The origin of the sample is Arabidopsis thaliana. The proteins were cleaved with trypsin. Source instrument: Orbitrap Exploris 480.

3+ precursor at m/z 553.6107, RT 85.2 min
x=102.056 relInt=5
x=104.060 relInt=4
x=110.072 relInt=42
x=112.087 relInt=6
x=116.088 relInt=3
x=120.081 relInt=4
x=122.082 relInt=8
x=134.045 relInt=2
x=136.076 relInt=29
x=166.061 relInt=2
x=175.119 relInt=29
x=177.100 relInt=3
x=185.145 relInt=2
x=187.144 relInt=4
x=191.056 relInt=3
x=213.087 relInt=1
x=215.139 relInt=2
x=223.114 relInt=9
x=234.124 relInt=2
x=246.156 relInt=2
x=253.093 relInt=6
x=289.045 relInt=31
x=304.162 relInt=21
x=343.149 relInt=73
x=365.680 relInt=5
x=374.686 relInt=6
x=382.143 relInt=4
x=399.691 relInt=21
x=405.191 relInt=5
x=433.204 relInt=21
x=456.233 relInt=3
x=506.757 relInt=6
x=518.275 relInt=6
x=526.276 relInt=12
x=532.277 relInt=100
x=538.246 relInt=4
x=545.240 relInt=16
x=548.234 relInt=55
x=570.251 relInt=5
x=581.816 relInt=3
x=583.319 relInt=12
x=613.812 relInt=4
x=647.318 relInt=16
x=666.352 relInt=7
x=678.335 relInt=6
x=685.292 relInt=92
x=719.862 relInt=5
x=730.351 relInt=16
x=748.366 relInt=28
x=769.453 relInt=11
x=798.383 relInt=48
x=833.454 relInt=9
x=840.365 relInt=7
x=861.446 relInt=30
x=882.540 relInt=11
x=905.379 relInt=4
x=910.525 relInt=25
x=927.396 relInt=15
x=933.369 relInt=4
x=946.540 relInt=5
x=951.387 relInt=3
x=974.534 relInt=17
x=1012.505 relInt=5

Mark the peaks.
m/z 175.119: y1
m/z 304.162: y2
m/z 433.204: y3
m/z 548.234: y4
m/z 685.292: y5
m/z 343.149: y5^2
m/z 399.691: y6^2
m/z 456.233: y7^2
m/z 1012.505: y8
m/z 506.757: y8^2
m/z 405.191: b3
m/z 518.275: b4
m/z 647.318: b5
m/z 748.366: b6
m/z 374.686: b6^2
m/z 861.446: b7
m/z 974.534: b8
m/z 613.812: b10^2
m/z 678.335: b11^2
m/z 583.319: b5-CH4SO
m/z 730.351: b6-H2O
m/z 365.680: b6-H2O^2
m/z 833.454: a7
m/z 946.540: a8
m/z 532.277: parent-CH4SO^3
m/z 187.144: int. TL-CO
m/z 215.139: int. TL
m/z 253.093: int. HD
m/z 102.056: imm. E
m/z 110.072: imm. H
m/z 112.087: imm. R-NH3

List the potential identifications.
RM[+15.9949]TLETLLHDEER
Estimated confidence: 99%